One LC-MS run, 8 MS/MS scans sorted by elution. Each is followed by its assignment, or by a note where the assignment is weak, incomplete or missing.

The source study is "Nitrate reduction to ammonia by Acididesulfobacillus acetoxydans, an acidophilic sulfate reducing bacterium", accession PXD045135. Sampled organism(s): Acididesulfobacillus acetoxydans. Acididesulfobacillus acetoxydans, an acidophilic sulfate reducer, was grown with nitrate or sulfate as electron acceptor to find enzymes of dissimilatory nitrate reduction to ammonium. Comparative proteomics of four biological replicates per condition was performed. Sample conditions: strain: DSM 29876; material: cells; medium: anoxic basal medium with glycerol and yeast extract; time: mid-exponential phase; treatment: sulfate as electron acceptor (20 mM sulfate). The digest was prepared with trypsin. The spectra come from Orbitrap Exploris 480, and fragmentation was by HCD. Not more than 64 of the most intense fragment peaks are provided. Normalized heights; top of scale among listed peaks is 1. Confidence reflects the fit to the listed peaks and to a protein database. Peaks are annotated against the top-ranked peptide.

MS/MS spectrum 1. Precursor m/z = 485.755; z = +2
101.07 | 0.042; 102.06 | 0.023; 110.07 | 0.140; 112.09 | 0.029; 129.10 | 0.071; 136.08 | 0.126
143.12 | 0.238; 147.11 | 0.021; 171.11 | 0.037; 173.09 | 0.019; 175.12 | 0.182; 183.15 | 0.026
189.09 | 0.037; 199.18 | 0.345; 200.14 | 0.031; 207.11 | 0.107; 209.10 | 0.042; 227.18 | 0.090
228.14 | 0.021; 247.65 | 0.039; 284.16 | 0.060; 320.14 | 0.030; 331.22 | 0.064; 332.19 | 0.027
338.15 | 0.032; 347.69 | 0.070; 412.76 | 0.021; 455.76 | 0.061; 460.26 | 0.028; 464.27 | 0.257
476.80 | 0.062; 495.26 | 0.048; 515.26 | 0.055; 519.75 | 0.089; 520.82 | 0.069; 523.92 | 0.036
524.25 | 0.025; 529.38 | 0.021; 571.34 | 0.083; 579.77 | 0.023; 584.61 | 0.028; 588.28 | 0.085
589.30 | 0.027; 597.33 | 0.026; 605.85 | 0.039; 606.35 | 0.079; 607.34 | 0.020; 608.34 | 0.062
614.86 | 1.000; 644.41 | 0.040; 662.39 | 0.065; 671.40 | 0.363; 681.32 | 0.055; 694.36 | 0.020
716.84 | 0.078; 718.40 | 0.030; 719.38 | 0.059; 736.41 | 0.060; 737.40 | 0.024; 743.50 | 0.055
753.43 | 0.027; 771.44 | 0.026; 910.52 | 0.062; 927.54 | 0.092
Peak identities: 147.11 = y1+; 332.19 = y3+; 495.26 = y4+; 608.34 = y5+; 736.41 = y6+; 129.10 = y1-H2O+; 719.38 = y6-NH3+; 207.11 = a2+; 101.07 = Q immonium; 136.08 = Y immonium
Plausible peptides: {"AYQLYGQK": 0.90}
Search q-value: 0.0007

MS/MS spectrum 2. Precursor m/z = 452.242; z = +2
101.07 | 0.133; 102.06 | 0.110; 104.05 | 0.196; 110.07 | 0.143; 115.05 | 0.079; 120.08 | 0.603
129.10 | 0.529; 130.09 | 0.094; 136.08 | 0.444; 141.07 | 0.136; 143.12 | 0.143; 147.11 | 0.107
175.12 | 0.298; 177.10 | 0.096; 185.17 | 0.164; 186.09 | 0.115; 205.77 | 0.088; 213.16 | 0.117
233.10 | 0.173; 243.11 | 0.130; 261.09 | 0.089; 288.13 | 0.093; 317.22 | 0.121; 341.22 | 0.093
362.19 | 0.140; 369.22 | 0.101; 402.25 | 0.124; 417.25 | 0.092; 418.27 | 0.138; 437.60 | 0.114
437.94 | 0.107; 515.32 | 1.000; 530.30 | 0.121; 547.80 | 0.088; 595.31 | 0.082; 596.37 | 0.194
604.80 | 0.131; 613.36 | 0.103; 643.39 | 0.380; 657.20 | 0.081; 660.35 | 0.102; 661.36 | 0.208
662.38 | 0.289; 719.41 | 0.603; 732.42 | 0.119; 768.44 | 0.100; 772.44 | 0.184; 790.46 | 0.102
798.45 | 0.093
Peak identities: 175.12 = y1+; 402.25 = y4+; 515.32 = y5+; 643.39 = y6+; 772.44 = y7+; 261.09 = b2+; 233.10 = a2+; 101.07 = Q immonium; 102.06 = E immonium; 104.05 = M immonium
Plausible peptides: {"MEQIAGVR": 0.98}
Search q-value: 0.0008
Probably co-isolated: GGAGFPTGLK/2 at m/z 452.75, with 115.05 = b2+; 147.11 = y1+; 186.09 = b3+; 243.11 = b4+; 317.22 = y3+; 418.27 = y4+; 719.41 = y7+

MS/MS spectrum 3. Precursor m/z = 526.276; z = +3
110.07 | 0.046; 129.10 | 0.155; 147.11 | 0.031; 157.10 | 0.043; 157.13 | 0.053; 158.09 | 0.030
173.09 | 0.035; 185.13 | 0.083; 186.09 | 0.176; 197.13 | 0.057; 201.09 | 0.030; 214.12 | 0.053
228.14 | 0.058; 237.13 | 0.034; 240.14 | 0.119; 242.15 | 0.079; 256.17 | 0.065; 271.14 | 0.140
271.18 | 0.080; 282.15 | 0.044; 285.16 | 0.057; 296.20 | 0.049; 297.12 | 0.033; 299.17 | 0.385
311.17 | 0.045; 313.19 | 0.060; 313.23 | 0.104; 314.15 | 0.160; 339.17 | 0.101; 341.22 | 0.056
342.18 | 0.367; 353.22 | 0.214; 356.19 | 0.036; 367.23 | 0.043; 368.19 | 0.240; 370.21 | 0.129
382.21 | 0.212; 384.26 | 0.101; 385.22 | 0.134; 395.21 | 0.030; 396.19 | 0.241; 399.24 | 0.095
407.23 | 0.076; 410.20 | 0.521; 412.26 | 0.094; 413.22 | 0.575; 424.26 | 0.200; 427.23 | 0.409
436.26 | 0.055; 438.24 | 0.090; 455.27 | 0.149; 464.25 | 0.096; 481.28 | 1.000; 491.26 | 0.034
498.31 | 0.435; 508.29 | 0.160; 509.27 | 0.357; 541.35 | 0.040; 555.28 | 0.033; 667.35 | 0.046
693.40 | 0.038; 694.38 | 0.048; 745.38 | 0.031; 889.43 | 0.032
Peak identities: 889.43 = y7+; 541.35 = b5+; 271.18 = b5++; 158.09 = y1-NH3+; 353.22 = b3-H2O+
Plausible peptides: {"RITAVM[+15.9949]PYYGYAR": 0.35}

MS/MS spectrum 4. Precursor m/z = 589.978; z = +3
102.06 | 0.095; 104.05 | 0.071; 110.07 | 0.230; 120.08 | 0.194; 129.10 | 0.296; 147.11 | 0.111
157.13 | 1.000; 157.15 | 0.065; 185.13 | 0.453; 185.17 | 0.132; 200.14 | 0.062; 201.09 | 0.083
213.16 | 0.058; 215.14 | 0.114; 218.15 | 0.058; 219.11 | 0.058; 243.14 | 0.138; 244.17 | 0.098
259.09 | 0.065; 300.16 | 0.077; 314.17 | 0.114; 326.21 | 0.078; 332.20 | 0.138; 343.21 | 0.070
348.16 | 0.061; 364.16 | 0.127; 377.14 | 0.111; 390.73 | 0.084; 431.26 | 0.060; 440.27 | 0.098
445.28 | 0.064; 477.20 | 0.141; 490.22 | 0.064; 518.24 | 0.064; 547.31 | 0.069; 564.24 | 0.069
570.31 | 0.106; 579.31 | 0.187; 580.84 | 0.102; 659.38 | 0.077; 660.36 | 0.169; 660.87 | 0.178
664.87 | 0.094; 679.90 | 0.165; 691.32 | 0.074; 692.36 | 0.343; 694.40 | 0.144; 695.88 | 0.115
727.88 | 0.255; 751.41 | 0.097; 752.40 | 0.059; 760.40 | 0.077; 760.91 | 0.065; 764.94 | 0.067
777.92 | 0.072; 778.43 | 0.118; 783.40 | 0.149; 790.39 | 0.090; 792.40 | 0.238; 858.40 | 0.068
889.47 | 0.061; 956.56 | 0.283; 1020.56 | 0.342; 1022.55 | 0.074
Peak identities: 147.11 = y1+; 218.15 = y2+; 332.20 = y4+; 445.28 = y5+; 1020.56 = y10+; 579.31 = y11++; 692.36 = y13++; 727.88 = y14++; 792.40 = y15++; 185.13 = b2+; 314.17 = b3+; 129.10 = y1-H2O+; 200.14 = y2-H2O+; 956.56 = y10-CH4SO+; 547.31 = y11-CH4SO++; 660.36 = y13-CH4SO++; 695.88 = y14-CH4SO++; 783.40 = y15-H2O++; 157.13 = a2+; 201.09 = internal EA; 215.14 = internal LE-CO; 243.14 = internal LE; 364.16 = internal PEH; 102.06 = E immonium; 104.05 = M immonium; 110.07 = H immonium; 120.08 = F immonium
Plausible peptides: {"ALEAPEHPFM[+15.9949]AIIGGAK": 0.99}
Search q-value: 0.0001

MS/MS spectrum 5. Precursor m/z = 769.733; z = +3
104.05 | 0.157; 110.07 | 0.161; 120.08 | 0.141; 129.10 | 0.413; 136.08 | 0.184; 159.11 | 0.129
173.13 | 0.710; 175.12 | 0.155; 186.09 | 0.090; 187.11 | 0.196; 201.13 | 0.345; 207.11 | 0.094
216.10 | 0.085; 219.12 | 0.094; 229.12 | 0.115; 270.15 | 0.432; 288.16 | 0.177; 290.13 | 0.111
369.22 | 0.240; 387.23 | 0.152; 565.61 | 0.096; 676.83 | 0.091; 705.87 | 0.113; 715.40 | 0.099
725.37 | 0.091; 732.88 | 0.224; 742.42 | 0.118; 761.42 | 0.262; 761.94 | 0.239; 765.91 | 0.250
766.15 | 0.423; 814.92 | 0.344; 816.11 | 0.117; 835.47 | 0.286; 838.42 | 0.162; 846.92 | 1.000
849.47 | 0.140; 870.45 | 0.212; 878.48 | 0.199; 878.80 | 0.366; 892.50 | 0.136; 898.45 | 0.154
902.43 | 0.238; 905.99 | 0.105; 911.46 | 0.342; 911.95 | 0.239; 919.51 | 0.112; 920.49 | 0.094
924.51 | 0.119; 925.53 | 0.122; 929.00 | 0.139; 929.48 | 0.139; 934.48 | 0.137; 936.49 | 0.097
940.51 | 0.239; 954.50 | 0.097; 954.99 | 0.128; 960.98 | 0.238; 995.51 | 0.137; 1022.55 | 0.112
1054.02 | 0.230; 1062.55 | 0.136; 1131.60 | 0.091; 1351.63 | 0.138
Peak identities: 175.12 = y1+; 934.48 = y8+; 1062.55 = y9+; 1351.63 = y12+; 732.88 = y13++; 846.92 = y15++; 911.46 = y16++; 960.98 = y17++; 1054.02 = y19++; 201.13 = b2+; 288.16 = b3+; 387.23 = b4+; 814.92 = y15-CH4SO++; 838.42 = y15-NH3++; 902.43 = y16-H2O++; 270.15 = b3-H2O+; 369.22 = b4-H2O+; 995.51 = b10-H2O+; 173.13 = a2+; 104.05 = M immonium
Plausible peptides: {"SLSVVEPMLGTMQVDKQAM[+15.9949]AR": 0.90}
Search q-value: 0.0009

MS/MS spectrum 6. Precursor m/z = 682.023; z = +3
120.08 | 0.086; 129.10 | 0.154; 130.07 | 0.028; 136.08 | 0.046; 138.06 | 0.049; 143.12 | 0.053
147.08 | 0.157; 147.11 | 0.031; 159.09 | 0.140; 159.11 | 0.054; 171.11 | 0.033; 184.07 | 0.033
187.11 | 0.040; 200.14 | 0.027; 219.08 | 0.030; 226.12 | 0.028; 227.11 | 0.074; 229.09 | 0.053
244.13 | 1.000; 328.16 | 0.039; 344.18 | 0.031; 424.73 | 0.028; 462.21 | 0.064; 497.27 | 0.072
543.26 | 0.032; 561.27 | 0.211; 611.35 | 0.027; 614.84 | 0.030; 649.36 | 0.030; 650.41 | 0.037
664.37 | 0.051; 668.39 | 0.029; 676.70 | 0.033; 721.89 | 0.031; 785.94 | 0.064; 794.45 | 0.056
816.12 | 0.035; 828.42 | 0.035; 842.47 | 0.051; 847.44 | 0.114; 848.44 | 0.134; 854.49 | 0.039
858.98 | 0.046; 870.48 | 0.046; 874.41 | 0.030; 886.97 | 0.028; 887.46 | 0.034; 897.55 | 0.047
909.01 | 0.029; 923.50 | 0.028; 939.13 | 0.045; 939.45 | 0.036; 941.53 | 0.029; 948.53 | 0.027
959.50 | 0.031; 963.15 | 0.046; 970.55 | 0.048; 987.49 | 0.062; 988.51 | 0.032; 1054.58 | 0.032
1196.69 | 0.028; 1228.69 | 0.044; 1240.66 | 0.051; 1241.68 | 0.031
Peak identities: 147.08 = y1+; 244.13 = y2+; 219.08 = b2+; 462.21 = b4+; 561.27 = b5+; 987.49 = b9+; 226.12 = y2-H2O+; 227.11 = y2-NH3+; 497.27 = b5-CH4SO+; 543.26 = b5-H2O+; 923.50 = b9-CH4SO+; 159.09 = W immonium
Plausible peptides: {"AM[+15.9949]DKVPTDIKSLVEAWPQ": 0.90}
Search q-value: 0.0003

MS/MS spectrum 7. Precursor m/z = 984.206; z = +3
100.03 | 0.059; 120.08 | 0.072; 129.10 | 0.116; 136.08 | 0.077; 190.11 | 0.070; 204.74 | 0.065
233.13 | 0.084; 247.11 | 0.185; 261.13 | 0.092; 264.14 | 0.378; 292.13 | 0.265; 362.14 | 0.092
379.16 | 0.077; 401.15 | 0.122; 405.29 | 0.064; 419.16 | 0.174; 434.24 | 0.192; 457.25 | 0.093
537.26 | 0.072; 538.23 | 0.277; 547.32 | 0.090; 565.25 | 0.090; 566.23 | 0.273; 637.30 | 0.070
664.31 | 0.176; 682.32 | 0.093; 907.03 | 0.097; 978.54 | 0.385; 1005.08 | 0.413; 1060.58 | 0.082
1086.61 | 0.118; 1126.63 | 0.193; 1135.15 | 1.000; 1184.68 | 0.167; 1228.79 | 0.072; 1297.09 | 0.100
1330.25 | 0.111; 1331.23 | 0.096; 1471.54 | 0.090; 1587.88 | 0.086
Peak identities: 434.24 = y3+; 547.32 = y4+; 1060.58 = y9+; 907.03 = y16++; 1005.08 = y18++; 1086.61 = y19++; 1135.15 = y20++; 1184.68 = y21++; 1330.25 = y24++; 292.13 = b2+; 379.16 = b3+; 682.32 = b6+; 129.10 = y1-H2O+; 1126.63 = y20-NH3++; 362.14 = b3-NH3+; 419.16 = b4-NH3+; 565.25 = b5-H2O+; 566.23 = b5-NH3+; 664.31 = b6-H2O+; 264.14 = a2+; 978.54 = parent-NH3+++; 233.13 = internal PY-CO; 261.13 = internal PY; 457.25 = internal VPYP; 120.08 = F immonium; 136.08 = Y immonium
Plausible peptides: {"QYSGFVPYPVLLNGQKVNTVQALWTK": 0.90}
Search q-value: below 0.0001

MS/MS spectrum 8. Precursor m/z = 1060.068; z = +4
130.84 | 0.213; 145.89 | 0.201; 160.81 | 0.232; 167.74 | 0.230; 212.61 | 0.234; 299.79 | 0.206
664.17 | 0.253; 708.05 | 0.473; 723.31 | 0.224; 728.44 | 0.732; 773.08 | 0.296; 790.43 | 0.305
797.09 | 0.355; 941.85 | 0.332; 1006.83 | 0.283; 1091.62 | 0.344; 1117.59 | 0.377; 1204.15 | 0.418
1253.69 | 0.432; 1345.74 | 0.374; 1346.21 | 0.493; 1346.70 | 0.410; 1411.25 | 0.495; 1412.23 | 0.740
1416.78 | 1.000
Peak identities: 728.44 = y6+; 1091.62 = y9+; 1416.78 = y12+; 790.43 = b13++; 1117.59 = b19++; 1345.74 = b24++; 1411.25 = b25++
Plausible peptides: {"RRPEPKPNSEQFIPVDMVITAVGQMPDLSYLPLTLER": 0.60}